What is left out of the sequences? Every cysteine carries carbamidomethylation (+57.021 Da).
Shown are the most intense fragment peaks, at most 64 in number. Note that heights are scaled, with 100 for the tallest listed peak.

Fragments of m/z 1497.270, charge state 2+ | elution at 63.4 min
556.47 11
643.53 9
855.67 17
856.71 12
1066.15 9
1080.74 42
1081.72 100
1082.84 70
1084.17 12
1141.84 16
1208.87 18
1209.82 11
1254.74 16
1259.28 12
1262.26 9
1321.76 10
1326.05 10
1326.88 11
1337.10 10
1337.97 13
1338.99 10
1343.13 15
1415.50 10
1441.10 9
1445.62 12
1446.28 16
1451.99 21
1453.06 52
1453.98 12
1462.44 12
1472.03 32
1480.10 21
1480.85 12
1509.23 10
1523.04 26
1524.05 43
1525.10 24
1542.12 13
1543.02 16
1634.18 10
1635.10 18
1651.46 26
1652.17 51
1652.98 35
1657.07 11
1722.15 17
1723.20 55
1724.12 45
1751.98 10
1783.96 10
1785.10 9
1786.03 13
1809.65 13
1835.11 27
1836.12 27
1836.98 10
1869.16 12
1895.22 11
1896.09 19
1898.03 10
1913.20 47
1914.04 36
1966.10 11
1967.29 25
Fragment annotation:
643.53,y5
1081.72,y9
1337.97,y11 +QQ
1453.06,y12 +N(+0.98)
1524.05,y13 +A
1652.17,y14 +Q
1723.20,y15 +A
1967.29,y17 +ML
1326.88,y24^2
1542.12,b15
1657.07,b16 +N(+0.98)
1913.20,b18 +QQ
1635.10,y14-NH3
1141.84,b11-NH3
1254.74,b12-NH3
1895.22,b18-H2O
1896.09,b18-NH3
1082.84,y9 isotope
1338.99,y11 isotope
1525.10,y13 isotope
1652.98,y14 isotope
1724.12,y15 isotope
1914.04,b18 isotope
Top candidate: NNILSQASQAMLAQAN(+0.98)QQPQNVLQ(+0.98)LLR
Conf.: unlikely
Alternatives: NNILSQASQAMLAQ(+0.98)ANQQPQNVLQ(+0.98)LLR [unlikely]; NNILSQASQAMLAQ(+0.98)ANQ(+0.98)QPQNVLQLLR [unlikely]; NNILSQASQAMLAQAN(+0.98)Q(+0.98)QPQNVLQLLR [unlikely]
The peaks do not settle the modification site.

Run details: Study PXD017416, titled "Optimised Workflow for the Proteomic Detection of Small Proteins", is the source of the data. Taxon: Bacillus subtilis subsp. subtilis str. 168. Sample conditions: strain: 168 trp+; material: cells (intracellular proteins); extract: Lys-C digest; method: LTQ Orbitrap Elite, CID. Method used for fragmentation: CID. Expect fragment mass errors of up to 0.5 m/z.